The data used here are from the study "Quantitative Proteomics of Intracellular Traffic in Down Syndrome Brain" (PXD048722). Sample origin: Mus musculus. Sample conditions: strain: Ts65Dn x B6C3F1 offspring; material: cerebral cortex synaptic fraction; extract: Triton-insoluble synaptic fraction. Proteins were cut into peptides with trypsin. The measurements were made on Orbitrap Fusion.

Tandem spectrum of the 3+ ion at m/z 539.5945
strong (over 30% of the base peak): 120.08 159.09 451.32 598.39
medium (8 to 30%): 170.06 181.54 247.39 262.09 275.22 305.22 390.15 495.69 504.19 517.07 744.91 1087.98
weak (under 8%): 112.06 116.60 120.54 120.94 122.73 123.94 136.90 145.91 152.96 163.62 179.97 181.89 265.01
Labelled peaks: 120.08 immonium F, 159.09 immonium W, 262.09 b(2), 305.22 cleaved tag, 390.15 b(3), 451.32 y(1), 504.19 b(4), 598.39 y(2)
Putative peptide: NM(ox)QNAEEWFK(tmtpro) (secure)
Chemical formula: C65[13C]7H106N16[15N]2O22S; Monoisotopic mass: 1615.7625 Da; Matched intensity: 64%; Backbone bonds with an ion: 5 of 9; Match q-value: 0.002